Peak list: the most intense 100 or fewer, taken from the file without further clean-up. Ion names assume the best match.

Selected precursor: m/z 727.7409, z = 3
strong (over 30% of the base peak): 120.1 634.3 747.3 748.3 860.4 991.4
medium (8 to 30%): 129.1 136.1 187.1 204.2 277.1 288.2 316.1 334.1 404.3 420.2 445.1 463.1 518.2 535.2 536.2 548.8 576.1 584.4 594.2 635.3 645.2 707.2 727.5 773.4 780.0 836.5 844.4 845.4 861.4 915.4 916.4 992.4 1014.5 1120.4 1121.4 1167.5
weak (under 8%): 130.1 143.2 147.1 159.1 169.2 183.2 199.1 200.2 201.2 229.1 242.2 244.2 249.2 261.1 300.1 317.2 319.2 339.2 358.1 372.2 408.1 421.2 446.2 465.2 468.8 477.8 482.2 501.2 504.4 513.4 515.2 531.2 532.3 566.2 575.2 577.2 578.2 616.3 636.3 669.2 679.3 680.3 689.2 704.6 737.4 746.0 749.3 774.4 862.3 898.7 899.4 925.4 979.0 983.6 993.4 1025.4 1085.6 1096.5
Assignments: 147.1 y1+, 204.2 y2+, 404.3 y4+, 532.3 y5+, 645.2 y6+, 773.4 y7+, 844.4 y8+, 915.4 y9+, 1014.5 y10+, 1085.6 y11+, 339.2 b3+, 1025.4 b10+, 1096.5 b11+, 548.8 b11++, 1167.5 b12+, 584.4 b12++, 634.3 b13++, 129.1 y1-H2O+, 187.1 y2-NH3+, 515.2 y5-NH3+, 707.2 b7-H2O+, 836.5 b8-NH3+, 774.4 y7+ isotope, 845.4 y8+ isotope, 916.4 y9+ isotope
Call: KPLPMSAQTAAAVAAQLQSLGK, probability 0.99
PTMs: none
Elemental formula: C95H165N27O29S
Calculated monoisotopic mass: 2180.1987 Da
Share of listed intensity explained: 27%
Residues whose order the peaks leave open: K1-L3, P4-A10, S19-L20

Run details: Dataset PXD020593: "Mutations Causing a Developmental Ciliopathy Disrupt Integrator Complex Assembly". The study's record names Drosophila melanogaster and Homo sapiens. Sample details: strain: S2. enzyme=trypsin. Instrument of acquisition: Orbitrap Fusion. Fragments were measured at unit resolution, so match them within 0.5 m/z.